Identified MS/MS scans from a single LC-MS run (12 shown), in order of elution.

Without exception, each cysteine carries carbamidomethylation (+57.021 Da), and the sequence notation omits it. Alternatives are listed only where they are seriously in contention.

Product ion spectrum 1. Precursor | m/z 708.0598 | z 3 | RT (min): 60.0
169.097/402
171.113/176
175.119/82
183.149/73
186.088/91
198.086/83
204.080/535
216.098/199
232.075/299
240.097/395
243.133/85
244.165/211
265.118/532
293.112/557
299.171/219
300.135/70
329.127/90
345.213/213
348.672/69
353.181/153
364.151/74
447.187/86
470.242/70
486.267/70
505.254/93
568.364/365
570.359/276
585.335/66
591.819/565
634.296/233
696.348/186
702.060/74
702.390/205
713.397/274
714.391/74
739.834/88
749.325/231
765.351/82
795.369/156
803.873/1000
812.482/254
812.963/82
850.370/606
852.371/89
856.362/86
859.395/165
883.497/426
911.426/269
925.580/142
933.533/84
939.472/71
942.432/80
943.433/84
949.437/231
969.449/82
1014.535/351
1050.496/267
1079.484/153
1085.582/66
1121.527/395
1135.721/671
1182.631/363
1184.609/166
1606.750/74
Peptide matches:
- QQLENTCLPILNKPKPTK | 0.90
Peaks accounted for:
b2-NH3: 240.10
y3: 345.21
b3-NH3: 353.18
y10(2+): 568.36
y5: 570.36
p-H2O(3+): 702.06
p-NH3(3+): 702.39
b7-H2O: 856.36
y8: 925.58
y16(2+): 933.53
b8-H2O: 969.45
y10: 1135.72

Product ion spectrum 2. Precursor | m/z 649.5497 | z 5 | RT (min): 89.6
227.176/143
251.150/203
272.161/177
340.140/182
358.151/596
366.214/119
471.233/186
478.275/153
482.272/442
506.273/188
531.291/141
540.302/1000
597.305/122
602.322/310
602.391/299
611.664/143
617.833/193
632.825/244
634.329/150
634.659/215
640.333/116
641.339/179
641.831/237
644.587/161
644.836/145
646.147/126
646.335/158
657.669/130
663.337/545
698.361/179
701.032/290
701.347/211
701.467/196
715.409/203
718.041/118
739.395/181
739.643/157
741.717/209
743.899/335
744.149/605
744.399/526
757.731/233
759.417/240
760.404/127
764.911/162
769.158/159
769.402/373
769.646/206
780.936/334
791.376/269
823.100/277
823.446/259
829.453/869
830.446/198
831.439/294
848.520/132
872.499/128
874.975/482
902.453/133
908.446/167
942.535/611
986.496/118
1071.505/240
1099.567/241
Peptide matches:
- GLTPTGHLPVGLLSGGKQEVQAALQGHDPTHK | 0.90
Peaks accounted for:
b3: 272.16
b10-H2O(2+): 478.28
y4: 482.27
y5: 597.31
y18(3+): 634.33
y18(3+) iso1: 634.66
p-NH3(5+): 646.15
b7-H2O: 646.34
y19(3+): 663.34
y20(3+): 701.03
y22(3+): 757.73
b8-H2O: 759.42
y7: 791.38
y24(3+): 823.10

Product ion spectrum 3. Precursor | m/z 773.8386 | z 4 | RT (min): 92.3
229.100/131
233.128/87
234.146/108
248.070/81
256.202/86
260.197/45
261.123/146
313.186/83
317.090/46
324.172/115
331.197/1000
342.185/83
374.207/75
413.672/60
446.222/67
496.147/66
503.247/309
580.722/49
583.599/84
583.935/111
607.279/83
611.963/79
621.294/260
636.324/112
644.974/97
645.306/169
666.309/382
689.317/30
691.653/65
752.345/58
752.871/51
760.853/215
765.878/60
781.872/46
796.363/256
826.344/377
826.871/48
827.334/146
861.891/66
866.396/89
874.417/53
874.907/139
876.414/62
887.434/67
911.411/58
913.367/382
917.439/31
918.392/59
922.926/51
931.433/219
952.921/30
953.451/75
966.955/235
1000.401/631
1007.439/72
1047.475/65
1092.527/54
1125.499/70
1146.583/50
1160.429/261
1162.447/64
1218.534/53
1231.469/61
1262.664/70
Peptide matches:
- LPMPYIGDELHHTGWNACSSCYGDPSK | 0.99
Peaks accounted for:
PM internal: 229.10
PY-CO internal: 233.13
y2: 234.15
CS internal: 248.07
PY internal: 261.12
y3-H2O: 313.19
b3-H2O: 324.17
y3: 331.20
b3: 342.19
PYI internal: 374.21
y7(2+): 413.67
y4: 446.22
CYGD internal: 496.15
y5: 503.25
y10(2+): 580.72
b16(3+): 621.29
b17(3+): 644.97
b17(3+) iso1: 645.31
y6: 666.31
b13(2+): 752.87
y7: 826.34
b15(2+): 874.42
b8: 887.43
y8: 913.37
b16-NH3(2+): 922.93
b16(2+): 931.43
b17(2+): 966.96
y9: 1000.40
b20-NH3(2+): 1125.50
y10: 1160.43
y11: 1231.47

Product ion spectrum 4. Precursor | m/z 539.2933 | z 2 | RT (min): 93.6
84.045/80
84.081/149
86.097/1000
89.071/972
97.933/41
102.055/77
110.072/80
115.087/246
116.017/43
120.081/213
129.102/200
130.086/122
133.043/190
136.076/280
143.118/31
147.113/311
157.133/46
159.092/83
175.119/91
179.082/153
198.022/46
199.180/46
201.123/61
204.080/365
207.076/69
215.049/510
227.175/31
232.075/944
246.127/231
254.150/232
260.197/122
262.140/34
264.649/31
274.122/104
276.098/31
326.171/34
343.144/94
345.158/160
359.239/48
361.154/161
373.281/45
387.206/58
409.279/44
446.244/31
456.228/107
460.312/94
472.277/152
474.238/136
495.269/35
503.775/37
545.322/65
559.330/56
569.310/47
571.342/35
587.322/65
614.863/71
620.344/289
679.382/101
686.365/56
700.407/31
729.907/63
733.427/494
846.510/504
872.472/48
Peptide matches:
- ACLLCSLIK | 0.99
Peaks accounted for:
immonium K-NH3: 84.08
immonium L/I: 86.10
y1-H2O: 129.10
y1-NH3: 130.09
immonium C(cam): 133.04
y1: 147.11
LL-CO internal: 199.18
SL internal: 201.12
a2: 204.08
LL internal: 227.18
b2: 232.08
CL-CO internal: 246.13
y2: 260.20
CL internal: 274.12
LCS-H2O internal: 343.14
b3: 345.16
LCS internal: 361.15
y3: 373.28
CLL internal: 387.21
y4: 460.31
LLCS internal: 474.24
y8(2+): 503.78
y5: 620.34
y6: 733.43
y7: 846.51

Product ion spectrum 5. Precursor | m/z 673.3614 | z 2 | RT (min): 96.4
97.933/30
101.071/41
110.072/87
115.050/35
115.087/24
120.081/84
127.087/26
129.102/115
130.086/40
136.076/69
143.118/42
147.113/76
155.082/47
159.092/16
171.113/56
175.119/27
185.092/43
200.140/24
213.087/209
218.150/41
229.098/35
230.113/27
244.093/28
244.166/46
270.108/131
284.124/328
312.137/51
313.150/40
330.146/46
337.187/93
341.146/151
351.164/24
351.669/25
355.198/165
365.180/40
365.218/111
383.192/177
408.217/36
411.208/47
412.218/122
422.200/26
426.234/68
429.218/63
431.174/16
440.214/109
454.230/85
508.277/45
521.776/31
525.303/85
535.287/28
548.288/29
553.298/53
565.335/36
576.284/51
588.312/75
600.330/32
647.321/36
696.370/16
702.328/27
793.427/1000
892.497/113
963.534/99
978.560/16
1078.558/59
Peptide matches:
- LGPDAVPMTVFAK | 0.99
Peaks accounted for:
immonium F: 120.08
GP-CO internal: 127.09
y1-H2O: 129.10
y1-NH3: 130.09
a2: 143.12
y1: 147.11
GP internal: 155.08
b2: 171.11
PD-CO internal: 185.09
y2-H2O: 200.14
PD internal: 213.09
y2: 218.15
GPD internal: 270.11
PDA internal: 284.12
PMT-H2O internal: 312.14
PMT internal: 330.15
GPDA internal: 341.15
a4: 355.20
b4-H2O: 365.18
y3: 365.22
b4: 383.19
a5: 426.23
VPMT internal: 429.22
b5: 454.23
a6: 525.30
b6-H2O: 535.29
b6: 553.30
y5: 565.34
PMTVF internal: 576.28
y11(2+): 588.31
PMTVFA internal: 647.32
y6: 696.37
y7: 793.43
y8: 892.50
y9: 963.53
y10: 1078.56

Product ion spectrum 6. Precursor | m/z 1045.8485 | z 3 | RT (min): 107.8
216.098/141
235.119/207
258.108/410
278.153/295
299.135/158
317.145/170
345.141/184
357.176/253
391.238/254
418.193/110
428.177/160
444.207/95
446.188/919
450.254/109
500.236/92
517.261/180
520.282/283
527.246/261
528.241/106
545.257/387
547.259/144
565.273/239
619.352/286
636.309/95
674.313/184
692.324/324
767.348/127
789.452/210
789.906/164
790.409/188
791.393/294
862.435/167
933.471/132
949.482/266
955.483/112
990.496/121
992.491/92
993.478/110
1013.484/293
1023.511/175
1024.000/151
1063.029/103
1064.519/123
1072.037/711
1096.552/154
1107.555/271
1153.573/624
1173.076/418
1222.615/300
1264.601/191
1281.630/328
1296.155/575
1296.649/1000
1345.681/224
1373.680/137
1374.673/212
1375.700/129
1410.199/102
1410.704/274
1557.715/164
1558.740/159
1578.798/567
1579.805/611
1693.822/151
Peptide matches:
- TSQEVFVMAPHSKDPSIQGFCGIVEIMK | 0.99
Peaks accounted for:
SQ internal: 216.10
PH internal: 235.12
QE internal: 258.11
y2: 278.15
b3-H2O: 299.14
b3: 317.15
SQE internal: 345.14
QEV internal: 357.18
y3: 391.24
a4: 418.19
b4-H2O: 428.18
SQEV internal: 444.21
b4: 446.19
a5: 517.26
y4: 520.28
b5-H2O: 527.25
b5: 545.26
PHSKD internal: 565.27
y5: 619.35
b6-H2O: 674.31
b6: 692.32
y7: 789.45
y14(2+): 789.91
y14(2+) iso1: 790.41
b7: 791.39
y8: 949.48
b9: 993.48
y18(2+): 1023.51
y19-H2O(2+): 1063.03
y19(2+): 1072.04
y9: 1096.55
y20(2+): 1107.56
y10: 1153.57
y21(2+): 1173.08
y22(2+): 1222.62
y11-NH3: 1264.60
y11: 1281.63
y23(2+): 1296.16
y23(2+) iso1: 1296.65
y24(2+): 1345.68
y25(2+): 1410.20
y25(2+) iso1: 1410.70
y14: 1578.80
y14 iso1: 1579.81
y15: 1693.82

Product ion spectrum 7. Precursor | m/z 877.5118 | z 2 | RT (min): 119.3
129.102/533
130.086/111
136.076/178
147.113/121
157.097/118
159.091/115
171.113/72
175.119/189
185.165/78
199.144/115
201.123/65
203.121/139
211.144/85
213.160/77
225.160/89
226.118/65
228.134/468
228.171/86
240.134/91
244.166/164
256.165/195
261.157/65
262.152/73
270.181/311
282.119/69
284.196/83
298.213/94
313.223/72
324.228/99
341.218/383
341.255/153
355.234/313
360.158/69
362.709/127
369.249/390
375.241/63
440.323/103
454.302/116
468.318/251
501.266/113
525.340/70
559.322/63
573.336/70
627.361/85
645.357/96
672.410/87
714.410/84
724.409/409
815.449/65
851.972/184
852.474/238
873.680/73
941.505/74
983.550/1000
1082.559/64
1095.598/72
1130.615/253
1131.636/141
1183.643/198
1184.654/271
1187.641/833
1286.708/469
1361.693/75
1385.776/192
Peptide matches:
- IGVVVVGFPATPIIESR | 0.99
Peaks accounted for:
b2: 171.11
y1: 175.12
GVV internal: 256.17
y2: 262.15
b3: 270.18
VVV internal: 298.21
PII internal: 324.23
a4: 341.26
GVVV internal: 355.23
b4: 369.25
a5: 440.32
b5: 468.32
y6: 714.41
y9: 983.55
y10: 1130.62
y11: 1187.64
y12: 1286.71
y13: 1385.78

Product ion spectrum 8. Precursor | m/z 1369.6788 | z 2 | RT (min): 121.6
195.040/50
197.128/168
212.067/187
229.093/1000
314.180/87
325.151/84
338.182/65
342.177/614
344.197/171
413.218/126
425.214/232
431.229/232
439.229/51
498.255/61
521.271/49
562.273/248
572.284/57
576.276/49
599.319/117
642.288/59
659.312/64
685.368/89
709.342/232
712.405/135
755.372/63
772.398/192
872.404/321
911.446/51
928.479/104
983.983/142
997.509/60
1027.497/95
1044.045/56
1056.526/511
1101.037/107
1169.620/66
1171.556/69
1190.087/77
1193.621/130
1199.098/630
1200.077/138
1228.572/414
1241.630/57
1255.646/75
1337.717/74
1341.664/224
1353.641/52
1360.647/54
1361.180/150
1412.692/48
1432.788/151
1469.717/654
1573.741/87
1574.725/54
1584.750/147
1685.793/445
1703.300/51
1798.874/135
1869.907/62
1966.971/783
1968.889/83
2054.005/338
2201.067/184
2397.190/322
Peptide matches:
- NNIPVFSPAITDGAIGDAIYFHSYR | 0.99
Peaks accounted for:
PV internal: 197.13
b2-NH3: 212.07
b2: 229.09
a3: 314.18
b3-NH3: 325.15
y2: 338.18
b3: 342.18
PVF internal: 344.20
y3: 425.21
PVFS internal: 431.23
b4: 439.23
PAITD internal: 498.26
b5-NH3: 521.27
y4: 562.27
PVFSPA internal: 599.32
b6: 685.37
y5: 709.34
b7-NH3: 755.37
b7: 772.40
y6: 872.40
y18(2+): 983.98
y19(2+): 1027.50
y8: 1056.53
y20(2+): 1101.04
y9: 1171.56
y22-H2O(2+): 1190.09
y22(2+): 1199.10
y10: 1228.57
y23(2+): 1255.65
y11: 1341.66
p-NH3(2+): 1361.18
y12: 1412.69
y13: 1469.72
y14: 1584.75
y15: 1685.79
y16: 1798.87
y17: 1869.91
y18: 1966.97
y19: 2054.01
y20: 2201.07
y22: 2397.19

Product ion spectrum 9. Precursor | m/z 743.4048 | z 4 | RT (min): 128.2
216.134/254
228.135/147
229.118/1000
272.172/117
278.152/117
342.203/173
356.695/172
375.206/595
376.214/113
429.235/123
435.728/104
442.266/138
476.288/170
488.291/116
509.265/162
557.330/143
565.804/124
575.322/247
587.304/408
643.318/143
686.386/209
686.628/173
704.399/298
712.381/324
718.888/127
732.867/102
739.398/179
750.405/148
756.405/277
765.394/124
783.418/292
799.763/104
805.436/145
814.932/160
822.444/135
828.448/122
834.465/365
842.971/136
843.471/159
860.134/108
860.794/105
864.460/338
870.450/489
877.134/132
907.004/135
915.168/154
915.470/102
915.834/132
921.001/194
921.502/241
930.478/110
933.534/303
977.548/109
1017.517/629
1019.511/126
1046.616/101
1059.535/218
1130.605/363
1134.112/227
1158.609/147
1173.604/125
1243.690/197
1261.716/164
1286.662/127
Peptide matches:
- VELSKFPEEVQKDVVILFSAHSLPMK | 0.99
Peaks accounted for:
SK internal: 216.13
VQ internal: 228.14
b2: 229.12
y2: 278.15
b3: 342.20
y6(2+): 356.70
y3: 375.21
b4: 429.24
y8(2+): 435.73
KDVV internal: 442.27
LSKF internal: 476.29
y4: 488.29
y9(2+): 509.27
b5: 557.33
y10(2+): 565.80
y5: 575.32
b6-H2O: 686.39
b6: 704.40
y6: 712.38
y20(3+): 756.41
b13(2+): 765.39
y7: 783.42
y21(3+): 805.44
b14(2+): 814.93
b22(3+): 828.45
y15-NH3(2+): 834.47
y15(2+): 842.97
y15(2+) iso1: 843.47
b15(2+): 864.46
y8: 870.45
y23(3+): 877.13
y16(2+): 907.00
b16(2+): 921.00
b16(2+) iso1: 921.50
b17(2+): 977.55
y9: 1017.52
b9: 1059.54
y10: 1130.61
y20(2+): 1134.11
b10: 1158.61
y11: 1243.69
b11: 1286.66

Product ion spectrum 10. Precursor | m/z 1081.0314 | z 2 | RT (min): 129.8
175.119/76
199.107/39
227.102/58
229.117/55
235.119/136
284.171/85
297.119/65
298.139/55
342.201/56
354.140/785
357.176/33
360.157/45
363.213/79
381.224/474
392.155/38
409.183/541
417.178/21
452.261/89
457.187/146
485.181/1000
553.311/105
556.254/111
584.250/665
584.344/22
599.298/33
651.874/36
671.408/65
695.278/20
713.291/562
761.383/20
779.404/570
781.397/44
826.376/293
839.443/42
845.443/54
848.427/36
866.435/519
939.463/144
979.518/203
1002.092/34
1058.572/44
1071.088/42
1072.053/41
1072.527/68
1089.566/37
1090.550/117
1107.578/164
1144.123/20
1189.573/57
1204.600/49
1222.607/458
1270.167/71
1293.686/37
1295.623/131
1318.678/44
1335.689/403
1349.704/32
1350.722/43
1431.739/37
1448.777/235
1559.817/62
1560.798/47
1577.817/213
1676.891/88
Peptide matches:
- [Gln->pyro-Glu]-QGQGMVELLDQLSPETAPHK | 0.99
Peaks accounted for:
PE-CO internal: 199.11
PE internal: 227.10
VE internal: 229.12
PH internal: 235.12
y2: 284.17
b3: 297.12
VEL internal: 342.20
b4: 354.14
LDQ internal: 357.18
MVE internal: 360.16
y3-H2O: 363.21
y3: 381.22
GMVE internal: 417.18
y4: 452.26
a5: 457.19
b5: 485.18
y5: 553.31
a6: 556.25
b6: 584.25
b7-H2O: 695.28
b7: 713.29
y7: 779.40
b8: 826.38
y8-H2O: 848.43
y8: 866.44
b9: 939.46
y9: 979.52
p-NH3(2+): 1072.53
y10-H2O: 1089.57
y10-NH3: 1090.55
y10: 1107.58
y11-H2O: 1204.60
y11: 1222.61
b12: 1295.62
y12: 1335.69
y13-NH3: 1431.74
y13: 1448.78
y14-H2O: 1559.82
y14-NH3: 1560.80
y14: 1577.82
y15: 1676.89

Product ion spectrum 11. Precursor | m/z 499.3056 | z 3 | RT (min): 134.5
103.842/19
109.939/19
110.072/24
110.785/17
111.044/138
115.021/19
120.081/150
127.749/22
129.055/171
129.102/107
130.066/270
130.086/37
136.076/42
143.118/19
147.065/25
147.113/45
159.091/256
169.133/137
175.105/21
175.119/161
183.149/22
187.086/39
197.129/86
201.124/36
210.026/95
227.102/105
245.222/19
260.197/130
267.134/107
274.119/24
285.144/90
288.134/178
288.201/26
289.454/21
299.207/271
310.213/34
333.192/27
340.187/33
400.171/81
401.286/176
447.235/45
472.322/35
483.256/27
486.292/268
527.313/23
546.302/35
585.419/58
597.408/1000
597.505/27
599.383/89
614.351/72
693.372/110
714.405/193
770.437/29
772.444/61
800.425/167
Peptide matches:
- DKGLLSWVPVLLR | 0.99
Peaks accounted for:
immonium W: 159.09
VP-CO internal: 169.13
y1: 175.12
VP internal: 197.13
LS internal: 201.12
b2-NH3: 227.10
SW internal: 274.12
y2: 288.20
y5(2+): 299.21
PVL internal: 310.21
y3: 401.29
b5: 527.31
y5: 597.41
b6: 614.35
b7: 800.43

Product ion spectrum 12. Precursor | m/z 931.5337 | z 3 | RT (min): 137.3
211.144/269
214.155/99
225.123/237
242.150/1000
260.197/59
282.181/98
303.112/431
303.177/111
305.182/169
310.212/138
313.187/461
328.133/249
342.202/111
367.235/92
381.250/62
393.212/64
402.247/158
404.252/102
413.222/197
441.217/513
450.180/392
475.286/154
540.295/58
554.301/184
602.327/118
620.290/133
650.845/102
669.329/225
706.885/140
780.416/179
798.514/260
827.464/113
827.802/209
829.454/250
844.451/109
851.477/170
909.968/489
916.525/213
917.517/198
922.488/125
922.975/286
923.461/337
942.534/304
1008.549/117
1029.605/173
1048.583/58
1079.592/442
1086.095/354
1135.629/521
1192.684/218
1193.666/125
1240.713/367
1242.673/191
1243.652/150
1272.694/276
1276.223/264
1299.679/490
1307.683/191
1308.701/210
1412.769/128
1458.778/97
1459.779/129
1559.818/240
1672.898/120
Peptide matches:
- IQAPLVGVQTLLTWHSSYPLLAVASK | 0.90
Peaks accounted for:
a2: 214.16
b2-NH3: 225.12
b2: 242.15
APL internal: 282.18
y3: 305.18
PLV internal: 310.21
b3: 313.19
PLVG internal: 367.24
APLV internal: 381.25
b4-NH3: 393.21
y4: 404.25
y5: 475.29
y14(2+): 780.42
y8: 798.51
y23(3+): 827.46
y23(3+) iso1: 827.80
y19-H2O(2+): 1048.58
y20(2+): 1086.10
y11: 1135.63
y23(2+): 1240.71
y12: 1272.69
y24(2+): 1276.22
y13: 1458.78
y13 iso1: 1459.78
y14: 1559.82
y15: 1672.90

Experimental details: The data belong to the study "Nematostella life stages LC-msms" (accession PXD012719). Sample from Nematostella vectensis. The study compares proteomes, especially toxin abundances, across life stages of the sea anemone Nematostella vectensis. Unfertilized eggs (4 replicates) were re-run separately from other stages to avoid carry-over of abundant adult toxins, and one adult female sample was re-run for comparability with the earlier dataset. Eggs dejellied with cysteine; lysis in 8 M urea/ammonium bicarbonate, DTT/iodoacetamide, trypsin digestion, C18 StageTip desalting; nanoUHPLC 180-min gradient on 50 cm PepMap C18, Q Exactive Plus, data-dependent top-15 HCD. Proteolysis was carried out with trypsin. Precursor fragmentation: HCD.